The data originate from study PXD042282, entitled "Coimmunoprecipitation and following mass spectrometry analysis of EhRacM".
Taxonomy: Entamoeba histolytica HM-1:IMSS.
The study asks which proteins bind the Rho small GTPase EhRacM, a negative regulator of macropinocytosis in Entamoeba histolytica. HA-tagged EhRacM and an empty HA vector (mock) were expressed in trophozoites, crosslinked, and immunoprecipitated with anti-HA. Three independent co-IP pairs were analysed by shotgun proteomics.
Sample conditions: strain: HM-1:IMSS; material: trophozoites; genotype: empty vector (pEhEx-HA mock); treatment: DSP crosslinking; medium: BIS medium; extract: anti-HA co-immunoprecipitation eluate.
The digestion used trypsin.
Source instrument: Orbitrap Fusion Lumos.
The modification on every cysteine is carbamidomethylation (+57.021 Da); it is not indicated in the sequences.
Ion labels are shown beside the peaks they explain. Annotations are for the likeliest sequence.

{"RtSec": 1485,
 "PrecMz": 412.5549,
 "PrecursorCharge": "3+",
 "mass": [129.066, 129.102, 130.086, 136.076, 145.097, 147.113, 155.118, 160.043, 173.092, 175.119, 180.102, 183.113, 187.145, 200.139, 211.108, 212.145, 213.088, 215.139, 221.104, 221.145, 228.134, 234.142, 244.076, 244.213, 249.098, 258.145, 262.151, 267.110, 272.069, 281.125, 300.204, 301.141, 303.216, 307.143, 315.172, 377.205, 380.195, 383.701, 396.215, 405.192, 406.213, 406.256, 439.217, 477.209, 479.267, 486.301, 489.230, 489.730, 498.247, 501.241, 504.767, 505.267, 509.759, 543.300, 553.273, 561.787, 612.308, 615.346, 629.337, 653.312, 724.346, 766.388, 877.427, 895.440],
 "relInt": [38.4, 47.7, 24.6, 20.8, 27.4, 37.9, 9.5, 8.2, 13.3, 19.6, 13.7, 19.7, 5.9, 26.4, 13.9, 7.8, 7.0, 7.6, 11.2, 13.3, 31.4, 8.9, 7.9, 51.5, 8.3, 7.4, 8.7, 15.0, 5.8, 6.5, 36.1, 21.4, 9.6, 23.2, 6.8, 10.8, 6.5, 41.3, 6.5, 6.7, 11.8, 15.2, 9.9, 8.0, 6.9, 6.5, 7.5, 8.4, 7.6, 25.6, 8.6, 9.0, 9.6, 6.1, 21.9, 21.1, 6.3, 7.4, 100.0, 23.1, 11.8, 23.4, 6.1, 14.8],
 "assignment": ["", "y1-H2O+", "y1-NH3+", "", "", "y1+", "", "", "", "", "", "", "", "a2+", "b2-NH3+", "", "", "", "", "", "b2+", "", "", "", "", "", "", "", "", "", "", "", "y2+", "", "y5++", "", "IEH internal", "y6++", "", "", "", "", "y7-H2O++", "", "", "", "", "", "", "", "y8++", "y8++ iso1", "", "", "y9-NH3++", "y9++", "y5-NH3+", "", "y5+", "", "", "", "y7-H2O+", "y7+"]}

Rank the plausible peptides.
LNIEHPNDRK (firm, 99%)

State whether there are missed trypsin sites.
Missed sites: 1, after R9.

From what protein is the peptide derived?
proteasome endopeptidase complex (EHI_148040, C4LSX4), residues 214 to 223.

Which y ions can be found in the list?
y1, y2, y5, y6, y7, y8 and y9.

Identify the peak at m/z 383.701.
m/z: 383.701 | Ion: y6++ | Description: the last 6 residues (HPNDRK), charge 2+